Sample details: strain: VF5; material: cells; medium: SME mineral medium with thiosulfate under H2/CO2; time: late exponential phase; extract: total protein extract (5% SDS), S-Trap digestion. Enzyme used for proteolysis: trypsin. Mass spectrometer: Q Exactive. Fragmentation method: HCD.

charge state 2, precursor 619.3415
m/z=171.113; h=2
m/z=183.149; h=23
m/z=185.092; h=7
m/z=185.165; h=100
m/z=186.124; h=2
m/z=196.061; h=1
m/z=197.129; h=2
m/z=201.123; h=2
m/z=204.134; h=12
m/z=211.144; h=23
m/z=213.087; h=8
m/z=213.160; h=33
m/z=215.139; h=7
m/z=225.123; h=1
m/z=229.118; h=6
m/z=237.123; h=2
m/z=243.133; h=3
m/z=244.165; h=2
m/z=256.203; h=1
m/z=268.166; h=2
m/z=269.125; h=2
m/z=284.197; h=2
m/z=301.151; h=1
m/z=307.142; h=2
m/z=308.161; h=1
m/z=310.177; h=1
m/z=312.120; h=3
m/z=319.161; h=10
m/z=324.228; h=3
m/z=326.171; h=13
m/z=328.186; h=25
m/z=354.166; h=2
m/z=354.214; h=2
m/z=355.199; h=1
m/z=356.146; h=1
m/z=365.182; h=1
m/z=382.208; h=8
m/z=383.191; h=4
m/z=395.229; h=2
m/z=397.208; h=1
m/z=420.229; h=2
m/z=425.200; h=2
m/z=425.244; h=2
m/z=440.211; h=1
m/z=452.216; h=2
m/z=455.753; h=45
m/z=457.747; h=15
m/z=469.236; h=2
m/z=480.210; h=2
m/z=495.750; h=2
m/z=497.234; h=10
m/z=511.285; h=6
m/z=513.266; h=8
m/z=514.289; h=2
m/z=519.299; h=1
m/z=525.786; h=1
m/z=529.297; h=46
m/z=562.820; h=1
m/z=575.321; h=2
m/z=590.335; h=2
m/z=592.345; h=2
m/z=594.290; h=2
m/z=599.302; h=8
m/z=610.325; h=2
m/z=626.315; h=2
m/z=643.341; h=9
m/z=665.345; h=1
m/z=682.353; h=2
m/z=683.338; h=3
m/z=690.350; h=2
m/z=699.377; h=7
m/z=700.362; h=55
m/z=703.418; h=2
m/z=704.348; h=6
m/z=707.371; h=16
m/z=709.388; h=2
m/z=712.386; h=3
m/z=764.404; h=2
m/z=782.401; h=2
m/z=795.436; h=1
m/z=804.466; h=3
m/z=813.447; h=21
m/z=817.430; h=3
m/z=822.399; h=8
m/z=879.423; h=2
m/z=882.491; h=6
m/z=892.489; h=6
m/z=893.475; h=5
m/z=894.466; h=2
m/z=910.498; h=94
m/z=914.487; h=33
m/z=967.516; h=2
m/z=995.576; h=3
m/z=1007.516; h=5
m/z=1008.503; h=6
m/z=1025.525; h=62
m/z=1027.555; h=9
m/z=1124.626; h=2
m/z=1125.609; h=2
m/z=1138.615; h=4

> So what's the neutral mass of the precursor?
That works out to 1236.668 Da: (m/z − 1.00728) × 2.

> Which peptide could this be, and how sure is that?
1. VIDPLGNPLDGK (confident)

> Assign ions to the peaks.
int LG	171.113
int PL-CO	183.149
int DP-CO	185.092
a2+	185.165
y2-H2O+	186.124
int ID-CO	201.123
y2+	204.134
int PL	211.144
int DP	213.087
b2+	213.160
int ID	229.118
int PLG	268.166
int GNP	269.125
y3-H2O+	301.151
b3-H2O+	310.177
y3+	319.161
int IDP	326.171
b3+	328.186
int PLGN	382.208
int DPLG	383.191
int NPLD	440.211
y9++	455.753
y5-H2O+	511.285
y10++	513.266
y5+	529.297
int PLGNPL	592.345
y6-NH3+	626.315
y6+	643.341
y7-H2O+	682.353
y7-NH3+	683.338
y7+	700.362
b7+	709.388
y8-H2O+	795.436
y8+	813.447
y9-H2O+	892.489
y9-NH3+	893.475
y9+	910.498
y10-H2O+	1007.516
y10-NH3+	1008.503
y10+	1025.525
y11+	1138.615

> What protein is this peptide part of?
ATP synthase subunit alpha (atpA, O66907), residues 108 to 119.

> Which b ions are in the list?
b2, b3 and b7.

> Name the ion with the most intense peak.
m/z 185.165 is due to a2+, that is, the first 2 residues (VI), charge 1+, minus CO.

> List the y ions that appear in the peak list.
y2, y3, y5, y6, y7, y8, y9, y10 and y11.